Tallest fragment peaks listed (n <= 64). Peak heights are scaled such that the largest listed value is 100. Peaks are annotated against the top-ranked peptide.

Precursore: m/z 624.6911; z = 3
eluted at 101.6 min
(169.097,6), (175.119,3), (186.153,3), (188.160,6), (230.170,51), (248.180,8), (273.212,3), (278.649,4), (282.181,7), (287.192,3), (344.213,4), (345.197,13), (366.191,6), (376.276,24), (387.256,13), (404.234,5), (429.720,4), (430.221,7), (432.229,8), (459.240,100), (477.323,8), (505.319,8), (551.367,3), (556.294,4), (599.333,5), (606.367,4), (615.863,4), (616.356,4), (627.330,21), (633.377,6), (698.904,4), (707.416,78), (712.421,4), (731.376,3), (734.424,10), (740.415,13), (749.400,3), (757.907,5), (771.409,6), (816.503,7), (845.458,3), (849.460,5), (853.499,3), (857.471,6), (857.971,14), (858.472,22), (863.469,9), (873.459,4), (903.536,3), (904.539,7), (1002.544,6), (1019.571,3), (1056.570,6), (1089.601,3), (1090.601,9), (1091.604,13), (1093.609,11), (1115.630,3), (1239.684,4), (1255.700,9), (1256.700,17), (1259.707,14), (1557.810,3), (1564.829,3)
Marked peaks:
376.276	y1 +K(tmt)
505.319	y2 +E
633.377	y3 +Q
734.424	y4 +T
863.469	y5 +E
1019.571	y6 +R
707.416	y10 2+
287.192	b1 +(tmt)-G
344.213	b2 +G
459.240	b3 +D
556.294	b4 +P
627.330	b5 +A
740.415	b6 +L
853.499	b7 +I
1239.684	b10 +RET
616.356	y3-NH3
845.458	y5-H2O
1002.544	y6-NH3
1115.630	y7-NH3
698.904	y10-NH3 2+
599.333	a5
712.421	a6
169.097	internal PA
282.181	internal PAL
551.367	internal PALIR
230.170	tag ion
ID: (tmt)-GGDPALIRETQEK(tmt)
Confidence: confident
Modified residues: a TMT 6/10/11-plex tag on the N-terminus and a TMT 6/10/11-plex tag on K13
Molecular formula: C75[13C]8H140N20[15N]2O26
Intensity explained: 59%
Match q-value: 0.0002
Protein match: Serine--tRNA ligase, cytoplasmic (SARS1, P49591)
Protein positions: 13-25
Taxon: Homo sapiens

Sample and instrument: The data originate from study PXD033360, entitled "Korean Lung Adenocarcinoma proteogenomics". The sample originates from Homo sapiens. Recorded for this sample: material: lung tissue; clinical group: never-smoker lung adenocarcinoma without EGFR or ALK alteration; extract: tryptic peptides, high-pH reversed-phase fraction, global proteome; fraction: 3. Protease used: trypsin. Instrument = Q Exactive; fragmentation = HCD.